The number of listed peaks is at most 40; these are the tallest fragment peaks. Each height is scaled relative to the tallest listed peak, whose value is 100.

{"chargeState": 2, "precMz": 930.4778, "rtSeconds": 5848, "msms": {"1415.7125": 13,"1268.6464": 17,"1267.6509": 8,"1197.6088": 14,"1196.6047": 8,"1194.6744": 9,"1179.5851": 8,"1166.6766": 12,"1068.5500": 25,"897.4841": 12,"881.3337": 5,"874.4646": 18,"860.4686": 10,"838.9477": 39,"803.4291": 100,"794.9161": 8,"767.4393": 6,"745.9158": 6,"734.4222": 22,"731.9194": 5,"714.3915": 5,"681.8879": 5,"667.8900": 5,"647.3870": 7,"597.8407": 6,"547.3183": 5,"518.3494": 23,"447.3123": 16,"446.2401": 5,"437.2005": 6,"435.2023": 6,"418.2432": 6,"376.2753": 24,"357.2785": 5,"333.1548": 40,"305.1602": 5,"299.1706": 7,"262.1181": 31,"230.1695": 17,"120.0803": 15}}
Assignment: FNALFAQGNYSEAAK[+229.1629] [0.99]
Chemical formula: C82[13C]4H127N20[15N]O25
Error: -0.3 ppm
Matched intensity: 48%
Taxon: Felis catus
Observed mass: 1858.941 Da
Order taken from the database: F1-N2, G8-N9
Peak assignments: {"333.1548": "b3", "262.1181": "b2", "1068.5500": "y8", "376.2753": "y1", "518.3494": "y3", "734.4222": "y5", "230.1695": "whole tag", "447.3123": "y2", "120.0803": "imm(F)", "897.4841": "y6", "1267.6509": "y10", "1179.5851": "y9-NH3", "1196.6047": "y9", "299.1706": "internal NAL", "647.3870": "y4", "418.2432": "a4", "305.1602": "a3", "446.2401": "b4"}

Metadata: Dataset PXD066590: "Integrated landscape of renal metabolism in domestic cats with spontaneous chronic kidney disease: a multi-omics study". Sampled organism(s): Felis catus. Sample details: material: kidney cortex. The sample was digested using trypsin. Data acquired on Orbitrap Fusion Lumos.